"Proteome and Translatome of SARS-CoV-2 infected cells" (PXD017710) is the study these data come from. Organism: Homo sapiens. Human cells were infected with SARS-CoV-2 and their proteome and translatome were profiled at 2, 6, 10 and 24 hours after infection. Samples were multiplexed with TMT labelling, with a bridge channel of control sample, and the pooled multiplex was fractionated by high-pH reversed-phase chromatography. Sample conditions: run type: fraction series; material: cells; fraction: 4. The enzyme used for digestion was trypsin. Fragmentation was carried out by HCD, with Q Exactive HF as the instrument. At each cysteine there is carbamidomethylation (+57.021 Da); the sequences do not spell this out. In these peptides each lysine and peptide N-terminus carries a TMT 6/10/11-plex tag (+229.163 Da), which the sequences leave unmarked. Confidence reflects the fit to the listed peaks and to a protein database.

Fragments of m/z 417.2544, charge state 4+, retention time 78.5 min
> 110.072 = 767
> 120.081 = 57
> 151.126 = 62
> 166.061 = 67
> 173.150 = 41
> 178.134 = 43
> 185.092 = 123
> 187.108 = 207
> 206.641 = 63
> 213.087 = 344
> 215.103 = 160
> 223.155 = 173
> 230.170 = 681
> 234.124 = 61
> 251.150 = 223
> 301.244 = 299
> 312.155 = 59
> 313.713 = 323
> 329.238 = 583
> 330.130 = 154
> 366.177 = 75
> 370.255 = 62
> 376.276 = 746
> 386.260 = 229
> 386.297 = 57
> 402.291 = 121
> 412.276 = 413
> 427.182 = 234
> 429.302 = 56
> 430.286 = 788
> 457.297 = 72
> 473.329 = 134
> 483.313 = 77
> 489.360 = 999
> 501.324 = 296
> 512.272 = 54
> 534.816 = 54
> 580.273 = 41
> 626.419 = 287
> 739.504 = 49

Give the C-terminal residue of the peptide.
K = lysine.

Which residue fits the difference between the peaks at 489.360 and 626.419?
gap=137.059; residue=histidine (H); residue mass=137.059

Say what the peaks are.
489.36 -> y2, 430.29 -> b2, 110.07 -> Imm-H, 376.28 -> y1, 230.17 -> intact tag, 329.24 -> b1, 412.28 -> b2-H2O, 213.09 -> internal-PD, 313.71 -> y3(2+), 301.24 -> a1, 501.32 -> b3, 626.42 -> y3, 427.18 -> internal-PDVD, 251.15 -> internal-LH, 187.11 -> internal-DV-CO, 223.16 -> internal-LH-CO, 215.10 -> internal-DV, 330.13 -> internal-DVD, 473.33 -> a3, 185.09 -> internal-PD-CO, 402.29 -> a2, 483.31 -> b3-H2O, 366.18 -> internal-DLH, 370.26 -> y4(2+), 312.16 -> internal-PDV, 534.82 -> y7(2+), 739.50 -> y4

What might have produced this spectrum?
  VTAPDVDLHLK: confident, 99%

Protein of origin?
Neuroblast differentiation-associated protein AHNAK (AHNAK, Q09666), residues 4916 to 4926.